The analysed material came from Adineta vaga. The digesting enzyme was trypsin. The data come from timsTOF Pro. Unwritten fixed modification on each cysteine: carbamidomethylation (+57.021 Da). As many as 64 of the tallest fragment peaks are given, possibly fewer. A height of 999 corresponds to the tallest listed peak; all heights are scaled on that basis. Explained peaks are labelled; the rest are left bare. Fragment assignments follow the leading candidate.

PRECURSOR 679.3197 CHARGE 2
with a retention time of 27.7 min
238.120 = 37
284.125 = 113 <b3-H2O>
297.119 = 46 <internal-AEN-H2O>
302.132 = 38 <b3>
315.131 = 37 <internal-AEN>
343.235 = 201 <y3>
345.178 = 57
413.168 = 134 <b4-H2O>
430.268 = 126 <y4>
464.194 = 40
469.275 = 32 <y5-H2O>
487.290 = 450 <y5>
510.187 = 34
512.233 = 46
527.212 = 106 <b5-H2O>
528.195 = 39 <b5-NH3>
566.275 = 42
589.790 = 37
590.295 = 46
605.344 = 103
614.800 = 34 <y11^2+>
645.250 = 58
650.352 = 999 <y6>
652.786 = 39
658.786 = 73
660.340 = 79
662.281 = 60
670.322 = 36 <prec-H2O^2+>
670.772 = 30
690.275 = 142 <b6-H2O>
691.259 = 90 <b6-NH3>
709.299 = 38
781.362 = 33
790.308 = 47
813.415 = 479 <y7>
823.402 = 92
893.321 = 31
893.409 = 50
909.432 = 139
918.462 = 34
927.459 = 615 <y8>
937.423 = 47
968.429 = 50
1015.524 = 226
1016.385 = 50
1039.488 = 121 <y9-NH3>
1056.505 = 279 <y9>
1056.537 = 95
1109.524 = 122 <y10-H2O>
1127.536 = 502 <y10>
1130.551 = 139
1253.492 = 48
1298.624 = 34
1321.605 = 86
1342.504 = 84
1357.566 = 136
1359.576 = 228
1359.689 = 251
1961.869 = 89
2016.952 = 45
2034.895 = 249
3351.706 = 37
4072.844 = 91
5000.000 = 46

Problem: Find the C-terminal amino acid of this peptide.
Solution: K, that is, lysine.

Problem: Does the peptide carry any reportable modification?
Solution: No modification to report.

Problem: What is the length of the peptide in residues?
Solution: Length: 12 residues.

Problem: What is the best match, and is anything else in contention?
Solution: ETAENYYGSPVK
Reliability: 99%

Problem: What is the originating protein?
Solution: Uncharacterized protein (EDS130_LOCUS11173, A0A814BJ95, Adineta ricciae), residues 178 to 189; it is shared, with other genes numbering 12.